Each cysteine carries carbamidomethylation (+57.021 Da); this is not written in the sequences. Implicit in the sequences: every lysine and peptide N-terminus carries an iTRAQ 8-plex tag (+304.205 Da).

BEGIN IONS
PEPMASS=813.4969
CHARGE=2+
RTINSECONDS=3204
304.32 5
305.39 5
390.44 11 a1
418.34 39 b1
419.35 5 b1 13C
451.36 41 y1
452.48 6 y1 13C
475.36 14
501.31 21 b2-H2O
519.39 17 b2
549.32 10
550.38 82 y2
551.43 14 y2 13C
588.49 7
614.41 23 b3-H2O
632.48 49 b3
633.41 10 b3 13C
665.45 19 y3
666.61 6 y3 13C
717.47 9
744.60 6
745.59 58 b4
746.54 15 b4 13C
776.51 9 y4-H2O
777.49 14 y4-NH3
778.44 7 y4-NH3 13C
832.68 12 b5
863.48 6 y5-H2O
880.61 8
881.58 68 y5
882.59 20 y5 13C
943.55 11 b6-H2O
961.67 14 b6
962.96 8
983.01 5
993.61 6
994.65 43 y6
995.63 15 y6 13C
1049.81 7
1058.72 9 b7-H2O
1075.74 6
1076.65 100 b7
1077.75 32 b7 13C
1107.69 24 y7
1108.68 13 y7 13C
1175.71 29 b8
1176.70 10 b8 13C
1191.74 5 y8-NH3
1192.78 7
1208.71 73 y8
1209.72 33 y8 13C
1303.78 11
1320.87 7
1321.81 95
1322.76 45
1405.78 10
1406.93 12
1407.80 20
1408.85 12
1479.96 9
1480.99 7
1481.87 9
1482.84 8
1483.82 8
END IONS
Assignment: LTLISEDVK
Probability: 99%
Elemental formula: C59[13C]14H128N16[15N]2O22
Error: -4.2 ppm
Backbone bonds with an ion: 8 of 8
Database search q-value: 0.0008
From protein: Tyrosine-protein phosphatase non-receptor type 1 (Ptpn1, P20417)
Neutral mass: 1624.979 Da
Stretches of unproven order: none

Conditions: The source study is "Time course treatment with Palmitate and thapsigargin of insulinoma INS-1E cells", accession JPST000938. Biological source: Rattus rattus. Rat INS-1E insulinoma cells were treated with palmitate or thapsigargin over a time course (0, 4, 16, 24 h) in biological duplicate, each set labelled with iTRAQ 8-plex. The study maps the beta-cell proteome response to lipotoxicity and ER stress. Experimental condition: material: INS-1E insulinoma cells; strain: INS-1E. Proteins were proteolysed with trypsin. How were the spectra acquired? On LTQ Orbitrap Velos, using CID. MS2 resolution: low (0.5 m/z tolerance).